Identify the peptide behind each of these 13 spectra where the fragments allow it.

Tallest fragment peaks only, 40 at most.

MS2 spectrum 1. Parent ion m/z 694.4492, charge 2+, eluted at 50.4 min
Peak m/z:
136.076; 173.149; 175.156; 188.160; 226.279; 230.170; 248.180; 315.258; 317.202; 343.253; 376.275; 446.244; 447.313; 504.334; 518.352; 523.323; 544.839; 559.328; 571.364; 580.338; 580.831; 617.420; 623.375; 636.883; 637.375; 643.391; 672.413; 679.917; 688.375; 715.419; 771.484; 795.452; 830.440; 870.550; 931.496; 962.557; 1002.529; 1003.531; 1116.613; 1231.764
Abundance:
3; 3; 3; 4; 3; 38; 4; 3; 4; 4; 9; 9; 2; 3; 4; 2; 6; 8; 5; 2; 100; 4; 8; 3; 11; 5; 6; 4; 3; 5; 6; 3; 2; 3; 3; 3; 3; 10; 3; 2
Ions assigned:
376.28 y1 +K[TMT6plex]
447.31 y2 +A
518.35 y3 +A
617.42 y4 +V
317.20 b1 +[TMT6plex]-S
559.33 b3 +LE
672.41 b4 +L
771.48 b5 +V
870.55 b6 +V
230.17 cleaved tag
Hits:
1) [TMT6plex]-SLELVVAAK[TMT6plex], firm, 98%
Intensity explained: 28%; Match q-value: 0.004; Protein: Palladin (PALLD, Q8WX93); Termini: one end was not made by the enzyme; Residues the ladder does not order: L2-E3

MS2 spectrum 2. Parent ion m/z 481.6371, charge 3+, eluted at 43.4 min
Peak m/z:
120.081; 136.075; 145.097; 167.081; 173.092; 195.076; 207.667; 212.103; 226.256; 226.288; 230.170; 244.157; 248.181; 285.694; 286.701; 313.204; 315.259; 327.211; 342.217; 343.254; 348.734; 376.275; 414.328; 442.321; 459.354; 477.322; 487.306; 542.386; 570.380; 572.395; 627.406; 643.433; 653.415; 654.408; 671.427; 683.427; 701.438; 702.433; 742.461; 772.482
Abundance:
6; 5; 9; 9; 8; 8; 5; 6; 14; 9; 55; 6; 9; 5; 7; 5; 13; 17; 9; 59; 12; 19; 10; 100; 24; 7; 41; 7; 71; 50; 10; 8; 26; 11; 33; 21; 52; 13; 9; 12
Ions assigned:
376.28 y1 +K[TMT6plex]
572.40 y3 +LT[Dehydrated]
286.70 y3^2
701.44 y4 +E
772.48 y5 +A
343.25 b1 +[TMT6plex]-L
442.32 b2 +V
570.38 b3 +Q
671.43 b4 +T
742.46 b5 +A
683.43 y4-H2O
342.22 y4-H2O^2
653.42 b4-H2O
315.26 a1
414.33 a2
542.39 a3
643.43 a4
145.10 internal TA-CO
173.09 internal TA
230.17 cleaved tag
Hits:
1) [TMT6plex]-LVQTAELT[Dehydrated]K[TMT6plex], tentative, 60%
2) other, tentative, 40%

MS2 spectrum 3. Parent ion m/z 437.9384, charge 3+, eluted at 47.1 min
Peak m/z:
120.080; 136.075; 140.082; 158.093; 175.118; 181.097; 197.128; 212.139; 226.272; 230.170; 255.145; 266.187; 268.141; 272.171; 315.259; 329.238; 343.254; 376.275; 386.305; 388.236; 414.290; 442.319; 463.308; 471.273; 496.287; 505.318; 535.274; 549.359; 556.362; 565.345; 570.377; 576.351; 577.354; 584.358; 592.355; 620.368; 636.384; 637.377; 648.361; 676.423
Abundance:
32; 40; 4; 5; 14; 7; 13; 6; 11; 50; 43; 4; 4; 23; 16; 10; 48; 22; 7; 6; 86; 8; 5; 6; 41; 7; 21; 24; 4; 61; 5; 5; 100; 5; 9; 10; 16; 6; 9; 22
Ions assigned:
175.12 y1 +R
272.17 y2 +P
565.35 y5 +PT[Dehydrated]I
636.38 y6 +A
343.25 b1 +[TMT6plex]-L
414.29 b2 +A
577.35 b3 +Y
676.42 b4 +V
158.09 y1-NH3
255.15 y2-NH3
315.26 a1
549.36 a3
181.10 internal PT[Dehydrated]
197.13 internal T[Dehydrated]I
136.08 immonium Y
230.17 cleaved tag
Hits:
1) [TMT6plex]-LAYVAPT[Dehydrated]IPR, good, 85%
2) other, speculative, 15%
Intensity explained: 70%; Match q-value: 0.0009; Protein: Protein phosphatase 1 regulatory subunit 12A (PPP1R12A, O14974); Residues the ladder does not order: P6-I8

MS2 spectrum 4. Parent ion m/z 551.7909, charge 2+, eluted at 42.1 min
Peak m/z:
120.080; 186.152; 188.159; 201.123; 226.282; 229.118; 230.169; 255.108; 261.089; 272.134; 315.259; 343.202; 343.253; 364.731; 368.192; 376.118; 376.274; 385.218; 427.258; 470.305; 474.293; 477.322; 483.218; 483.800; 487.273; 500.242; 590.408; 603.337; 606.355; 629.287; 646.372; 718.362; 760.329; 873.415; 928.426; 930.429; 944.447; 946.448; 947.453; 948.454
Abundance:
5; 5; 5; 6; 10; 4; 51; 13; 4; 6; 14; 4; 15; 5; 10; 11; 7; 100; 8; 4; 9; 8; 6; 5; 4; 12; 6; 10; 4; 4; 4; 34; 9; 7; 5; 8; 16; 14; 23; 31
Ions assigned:
272.13 y2 +D[Dehydrated]R
385.22 y3 +L
500.24 y4 +D
629.29 y5 +E
760.33 y6 +M
343.25 b1 +[TMT6plex]-L
474.29 b2 +M
603.34 b3 +E
718.36 b4 +D
255.11 y2-NH3
368.19 y3-NH3
483.22 y4-NH3
315.26 a1
201.12 internal DL-CO
229.12 internal DL
261.09 internal ME
376.12 internal MED
230.17 cleaved tag
Hits:
1) [TMT6plex]-LMEDLD[Dehydrated]R, good, 85%
2) other, speculative, 15%
Intensity explained: 63%; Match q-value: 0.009; Protein: Protein S100-A6 (S100A6, P06703); Residues the ladder does not order: D6-R7

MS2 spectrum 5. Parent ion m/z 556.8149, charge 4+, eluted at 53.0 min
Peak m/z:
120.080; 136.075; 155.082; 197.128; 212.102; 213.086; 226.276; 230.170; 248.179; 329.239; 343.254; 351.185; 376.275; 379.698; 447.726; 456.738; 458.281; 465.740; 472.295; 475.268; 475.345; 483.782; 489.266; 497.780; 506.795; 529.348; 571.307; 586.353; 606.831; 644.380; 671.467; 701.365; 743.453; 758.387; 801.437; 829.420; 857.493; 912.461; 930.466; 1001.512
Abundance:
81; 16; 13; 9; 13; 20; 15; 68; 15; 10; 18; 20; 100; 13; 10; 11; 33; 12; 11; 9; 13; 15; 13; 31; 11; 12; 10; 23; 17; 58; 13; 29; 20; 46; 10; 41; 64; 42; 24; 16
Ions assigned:
376.28 y1 +K[TMT6plex]
475.35 y2 +V
671.47 y4 +LT[Dehydrated]
506.80 y7^2 +PDE
329.24 b1 +[TMT6plex]-V
529.35 b3 +SL
644.38 b4 +D
743.45 b5 +V
857.49 b6 +N
497.78 b7^2 +H
571.31 b8^2 +F
606.83 b9^2 +A
489.27 b7-NH3^2
197.13 internal LT[Dehydrated]
213.09 internal PD
120.08 immonium F
230.17 cleaved tag
Hits:
1) [TMT6plex]-VSLDVNHFAPDELT[Dehydrated]VK[TMT6plex], good, 85%
2) other, speculative, 15%
Intensity explained: 55%; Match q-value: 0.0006; Protein: Heat shock protein beta-1 (HSPB1, P04792); Residues the ladder does not order: S2-L3, P10-E12, L13-T14

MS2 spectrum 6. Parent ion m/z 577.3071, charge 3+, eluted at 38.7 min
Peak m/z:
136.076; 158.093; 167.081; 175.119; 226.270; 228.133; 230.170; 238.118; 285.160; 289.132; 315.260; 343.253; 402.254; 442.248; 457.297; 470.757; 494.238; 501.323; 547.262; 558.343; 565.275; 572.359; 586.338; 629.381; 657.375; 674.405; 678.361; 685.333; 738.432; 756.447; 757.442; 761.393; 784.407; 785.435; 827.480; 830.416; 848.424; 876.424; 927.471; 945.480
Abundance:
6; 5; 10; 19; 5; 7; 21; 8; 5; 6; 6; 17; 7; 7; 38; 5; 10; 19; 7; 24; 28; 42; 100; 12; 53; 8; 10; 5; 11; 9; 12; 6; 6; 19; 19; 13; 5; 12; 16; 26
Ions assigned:
175.12 y1 +R
494.24 y4 +TSM
565.28 y5 +A
678.36 y6 +I
761.39 y7 +T[Dehydrated]
848.42 y8 +S
945.48 y9 +P
343.25 b1 +[TMT6plex]-L
457.30 b2 +N
586.34 b3 +E
657.38 b4 +A
785.44 b5 +Q
158.09 y1-NH3
289.13 y2-NH3
547.26 y5-H2O
830.42 y8-H2O
927.47 y9-H2O
685.33 y13-H2O^2
315.26 a1
558.34 a3
629.38 a4
757.44 a5
230.17 cleaved tag
Hits:
1) [TMT6plex]-LNEAQPST[Dehydrated]IATSMR, fair, 80%
2) [TMT6plex]-LNEAQPS[Dehydrated]TIATSMR, speculative, 10%
Too few site-determining ions to place the modification firmly.
Protein: Eukaryotic translation initiation factor 6 (EIF6, P56537)

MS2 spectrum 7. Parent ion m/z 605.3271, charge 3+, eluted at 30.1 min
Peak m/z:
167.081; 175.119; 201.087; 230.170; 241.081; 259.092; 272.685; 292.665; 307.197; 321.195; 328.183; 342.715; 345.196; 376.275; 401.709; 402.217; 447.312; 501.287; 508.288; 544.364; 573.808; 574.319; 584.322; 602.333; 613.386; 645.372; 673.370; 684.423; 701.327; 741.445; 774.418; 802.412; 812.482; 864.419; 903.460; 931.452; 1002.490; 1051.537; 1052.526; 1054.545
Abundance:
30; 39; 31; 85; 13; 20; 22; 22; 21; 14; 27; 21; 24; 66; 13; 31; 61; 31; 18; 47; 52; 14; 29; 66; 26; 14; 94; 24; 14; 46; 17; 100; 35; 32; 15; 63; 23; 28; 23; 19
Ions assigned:
376.28 y1 +K[TMT6plex]
447.31 y2 +A
544.36 y3 +P
272.69 y3^2
613.39 y4 +S[Dehydrated]
307.20 y4^2
684.42 y5 +A
342.72 y5^2
741.45 y6 +G
812.48 y7 +A
402.22 b2 +[TMT6plex]-GD
501.29 b3 +V
602.33 b4 +T
673.37 b5 +A
802.41 b6 +E
931.45 b7 +E
1002.49 b8 +A
584.32 b4-H2O
645.37 a5
774.42 a6
903.46 a7
167.08 internal S[Dehydrated]P
201.09 internal AE
241.08 internal EE-H2O
259.09 internal EE
230.17 cleaved tag
Hits:
1) [TMT6plex]-GDVTAEEAAGAS[Dehydrated]PAK[TMT6plex], good, 90%
Intensity explained: 75%; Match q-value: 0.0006; Protein: MARCKS-related protein (MARCKSL1, P49006); Residues the ladder does not order: G1-D2

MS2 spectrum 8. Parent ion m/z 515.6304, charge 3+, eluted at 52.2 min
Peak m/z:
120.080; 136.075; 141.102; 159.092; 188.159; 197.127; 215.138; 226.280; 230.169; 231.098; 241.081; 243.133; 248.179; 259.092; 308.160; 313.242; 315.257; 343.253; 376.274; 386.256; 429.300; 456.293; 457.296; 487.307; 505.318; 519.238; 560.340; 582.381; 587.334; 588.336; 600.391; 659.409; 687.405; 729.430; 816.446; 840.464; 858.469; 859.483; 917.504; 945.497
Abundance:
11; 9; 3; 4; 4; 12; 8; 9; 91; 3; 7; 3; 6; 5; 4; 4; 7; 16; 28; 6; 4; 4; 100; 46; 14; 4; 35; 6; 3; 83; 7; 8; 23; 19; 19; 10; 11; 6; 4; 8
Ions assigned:
376.27 y1 +K[TMT6plex]
487.31 y2 +E[Dehydrated]
600.39 y3 +L
729.43 y4 +E
858.47 y5 +E
343.25 b1 +[TMT6plex]-I
457.30 b2 +N
588.34 b3 +M
687.41 b4 +V
816.45 b5 +E
945.50 b6 +E
582.38 y3-H2O
840.46 y5-H2O
315.26 a1
429.30 a2
560.34 a3
659.41 a4
215.14 internal EL-CO
231.10 internal EE-CO
241.08 internal EE-H2O
243.13 internal EL
259.09 internal EE
230.17 cleaved tag
Hits:
1) [TMT6plex]-INMVEELE[Dehydrated]K[TMT6plex], good, 85%
2) other, speculative, 15%
Intensity explained: 84%; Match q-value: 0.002; Protein: Lysine--tRNA ligase (KARS1, Q15046); Residues the ladder does not order: none

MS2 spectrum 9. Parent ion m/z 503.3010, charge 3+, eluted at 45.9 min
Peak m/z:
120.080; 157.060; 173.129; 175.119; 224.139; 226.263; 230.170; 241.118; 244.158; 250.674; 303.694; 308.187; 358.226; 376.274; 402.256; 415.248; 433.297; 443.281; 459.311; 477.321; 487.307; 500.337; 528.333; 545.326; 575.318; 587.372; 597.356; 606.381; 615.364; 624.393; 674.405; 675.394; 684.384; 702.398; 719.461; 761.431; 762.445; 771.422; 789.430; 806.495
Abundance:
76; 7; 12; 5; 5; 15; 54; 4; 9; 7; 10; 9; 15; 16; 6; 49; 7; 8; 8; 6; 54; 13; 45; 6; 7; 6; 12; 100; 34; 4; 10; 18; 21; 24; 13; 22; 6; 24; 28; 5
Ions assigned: no ion series assigned
Hits: unidentified

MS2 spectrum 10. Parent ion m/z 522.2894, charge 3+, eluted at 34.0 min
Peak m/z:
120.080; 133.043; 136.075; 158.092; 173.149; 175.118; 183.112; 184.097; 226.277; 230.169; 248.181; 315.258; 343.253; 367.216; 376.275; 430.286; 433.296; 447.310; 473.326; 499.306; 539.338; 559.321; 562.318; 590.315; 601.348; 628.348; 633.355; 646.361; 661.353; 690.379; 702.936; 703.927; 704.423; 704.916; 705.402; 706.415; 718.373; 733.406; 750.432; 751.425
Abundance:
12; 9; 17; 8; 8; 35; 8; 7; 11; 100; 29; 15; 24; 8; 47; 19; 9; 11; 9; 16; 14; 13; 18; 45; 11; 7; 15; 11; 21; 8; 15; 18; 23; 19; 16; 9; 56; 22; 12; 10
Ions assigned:
376.28 y1 +K[TMT6plex]
539.34 y2 +Y
750.43 y4 +QT[Dehydrated]
343.25 b1 +[TMT6plex]-I
430.29 b2 +S
590.32 b3 +C[Carbamidomethyl]
661.35 b4 +A
718.37 b5 +G
733.41 y4-NH3
315.26 a1
562.32 a3
633.36 a4
690.38 a5
133.04 immonium C(cam)
136.08 immonium Y
230.17 cleaved tag
Hits:
1) [TMT6plex]-ISC[Carbamidomethyl]AGPQT[Dehydrated]YK[TMT6plex], good, 85%
2) other, speculative, 15%
Intensity explained: 58%; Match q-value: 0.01; Protein: Zinc finger RNA-binding protein (ZFR, Q96KR1); Residues the ladder does not order: Q7-T8

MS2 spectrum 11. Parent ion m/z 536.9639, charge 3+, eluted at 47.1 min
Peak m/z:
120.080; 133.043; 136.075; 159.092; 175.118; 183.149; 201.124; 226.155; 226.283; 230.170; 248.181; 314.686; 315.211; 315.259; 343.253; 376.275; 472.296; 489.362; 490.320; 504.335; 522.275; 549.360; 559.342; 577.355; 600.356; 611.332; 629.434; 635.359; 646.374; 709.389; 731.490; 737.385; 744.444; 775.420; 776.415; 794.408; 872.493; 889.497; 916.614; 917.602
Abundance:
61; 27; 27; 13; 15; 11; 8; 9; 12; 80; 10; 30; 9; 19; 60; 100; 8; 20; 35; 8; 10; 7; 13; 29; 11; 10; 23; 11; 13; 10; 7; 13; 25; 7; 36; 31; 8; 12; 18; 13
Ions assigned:
376.28 y1 +K[TMT6plex]
489.36 y2 +L
315.21 y4^2 +GT[Dehydrated]
744.44 y5 +D
872.49 y7 +GA
343.25 b1 +[TMT6plex]-L
490.32 b2 +F
577.36 b3 +S
737.39 b4 +C[Carbamidomethyl]
794.41 b5 +G
559.34 b3-H2O
315.26 a1
549.36 a3
709.39 a4
120.08 immonium F
133.04 immonium C(cam)
230.17 cleaved tag
Hits:
1) [TMT6plex]-LFSC[Carbamidomethyl]GADGT[Dehydrated]LK[TMT6plex], fair, 70%
2) [TMT6plex]-LFSC[Carbamidomethyl]GAD[Dehydrated]GTLK[TMT6plex], speculative, 15%
Too few site-determining ions to place the modification firmly.
Protein: DmX-like protein 2 (DMXL2, Q8TDJ6)

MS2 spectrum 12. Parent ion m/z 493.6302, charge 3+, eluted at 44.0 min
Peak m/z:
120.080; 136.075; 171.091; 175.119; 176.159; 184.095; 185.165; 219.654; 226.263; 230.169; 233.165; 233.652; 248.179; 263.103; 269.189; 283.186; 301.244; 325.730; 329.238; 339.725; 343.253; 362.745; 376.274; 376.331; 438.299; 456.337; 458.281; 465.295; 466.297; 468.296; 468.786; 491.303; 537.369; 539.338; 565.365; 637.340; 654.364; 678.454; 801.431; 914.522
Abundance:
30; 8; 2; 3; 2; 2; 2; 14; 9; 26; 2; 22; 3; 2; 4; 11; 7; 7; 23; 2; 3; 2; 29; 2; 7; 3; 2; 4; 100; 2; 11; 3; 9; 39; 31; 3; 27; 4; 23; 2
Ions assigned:
376.27 y1 +K[TMT6plex]
539.34 y2 +Y
654.36 y3 +N[Deamidated]
801.43 y4 +F
914.52 y5 +I
329.24 b1 +[TMT6plex]-V
466.30 b2 +H
233.65 b2^2
565.37 b3 +V
283.19 b3^2
678.45 b4 +I
339.73 b4^2
637.34 y3-NH3
301.24 a1
438.30 a2
537.37 a3
263.10 internal FN[Deamidated]
120.08 immonium F
136.08 immonium Y
230.17 cleaved tag
Hits:
1) [TMT6plex]-VHVIFN[Deamidated]YK[TMT6plex], firm, 99%
Intensity explained: 83%; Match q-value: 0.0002; Protein: Calreticulin (CALR, P27797); Residues the ladder does not order: none

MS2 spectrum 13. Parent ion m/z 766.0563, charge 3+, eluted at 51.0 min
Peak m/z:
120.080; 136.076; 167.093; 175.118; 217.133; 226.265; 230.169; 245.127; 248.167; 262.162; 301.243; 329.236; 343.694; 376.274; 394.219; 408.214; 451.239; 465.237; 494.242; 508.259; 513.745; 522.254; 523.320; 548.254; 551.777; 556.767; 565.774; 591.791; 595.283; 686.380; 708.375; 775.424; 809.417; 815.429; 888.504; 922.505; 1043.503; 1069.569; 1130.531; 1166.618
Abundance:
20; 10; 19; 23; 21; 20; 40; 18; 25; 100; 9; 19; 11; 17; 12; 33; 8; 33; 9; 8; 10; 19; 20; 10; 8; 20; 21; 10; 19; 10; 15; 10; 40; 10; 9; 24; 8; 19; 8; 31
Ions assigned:
175.12 y1 +R
494.24 y4 +SMT
595.28 y5 +T
708.38 y6 +I
809.42 y7 +T
922.51 y8 +L
1069.57 y9 +F
1166.62 y10 +P
329.24 b1 +[TMT6plex]-V
523.32 b2 +H[Carbamidomethyl]
262.16 b2^2
686.38 b3 +Y
343.69 b3^2
815.43 b4 +E
408.21 b4^2
465.24 b5^2 +N
1043.50 b6 +N
522.25 b6^2
1130.53 b7 +S
565.77 b7^2
513.75 b6-NH3^2
556.77 b7-H2O^2
301.24 a1
217.13 internal PF-CO
245.13 internal PF
120.08 immonium F
136.08 immonium Y
230.17 cleaved tag
Hits:
1) [TMT6plex]-VH[Carbamidomethyl]YENNSPFLTITSMTR, good, 90%
Intensity explained: 80%; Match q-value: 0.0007; Protein: Dolichyl-diphosphooligosaccharide--protein glycosyltransferase subunit 1 (RPN1, P04843); Residues the ladder does not order: S14-T16

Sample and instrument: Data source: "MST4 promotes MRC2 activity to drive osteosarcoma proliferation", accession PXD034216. In terms of species, the sample is from Homo sapiens. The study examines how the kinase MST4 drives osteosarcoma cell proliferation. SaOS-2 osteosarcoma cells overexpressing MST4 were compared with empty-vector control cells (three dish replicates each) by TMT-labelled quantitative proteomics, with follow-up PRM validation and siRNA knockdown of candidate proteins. Experimental condition: strain: SaOS-2; material: osteosarcoma cells; tmt mix: MST4 overexpression and empty vector control, three replicates each. Digestion of the proteins employed trypsin. Acquisition: HCD on Orbitrap Fusion.